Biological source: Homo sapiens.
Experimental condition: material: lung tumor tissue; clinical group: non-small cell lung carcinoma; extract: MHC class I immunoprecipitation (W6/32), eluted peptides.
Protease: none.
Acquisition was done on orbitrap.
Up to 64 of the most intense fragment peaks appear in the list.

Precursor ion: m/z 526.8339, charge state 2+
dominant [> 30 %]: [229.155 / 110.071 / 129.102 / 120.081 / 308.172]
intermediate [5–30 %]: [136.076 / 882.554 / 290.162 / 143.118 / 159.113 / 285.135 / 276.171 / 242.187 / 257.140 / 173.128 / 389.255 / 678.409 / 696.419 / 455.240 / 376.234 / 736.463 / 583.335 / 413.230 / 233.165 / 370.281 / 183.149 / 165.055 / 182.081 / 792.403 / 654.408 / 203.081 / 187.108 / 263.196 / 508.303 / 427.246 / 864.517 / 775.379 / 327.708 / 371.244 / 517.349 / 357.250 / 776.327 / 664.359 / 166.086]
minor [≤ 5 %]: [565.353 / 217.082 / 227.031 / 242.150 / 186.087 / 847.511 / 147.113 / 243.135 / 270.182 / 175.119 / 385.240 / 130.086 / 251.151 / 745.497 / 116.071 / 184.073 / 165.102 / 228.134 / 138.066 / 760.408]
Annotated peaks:
m/z 229.155: y2
m/z 357.250: y3
m/z 745.497: y6
m/z 882.554: y7
m/z 308.172: b3
m/z 455.240: b4
m/z 583.335: b5
m/z 696.419: b6
m/z 290.162: b3-H2O
m/z 678.409: b6-H2O
m/z 143.118: a2
m/z 427.246: a4
m/z 242.187: internal KI
m/z 251.151: internal LH
m/z 257.140: internal HF-CO
m/z 276.171: internal FK
m/z 285.135: internal HF
m/z 370.281: internal KIK
m/z 389.255: internal FKI
m/z 413.230: internal HFK
m/z 517.349: internal FKIK
m/z 110.071: Imm-H
m/z 120.081: Imm-F
Assignment: GLHFKIKPI
Confidence: near certain, 99%
Mods: none; Precursor mass error: -0.9 ppm; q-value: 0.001; Measured neutral mass: 1051.653 Da; Order not shown by the fragments: G1-L2, P8-I9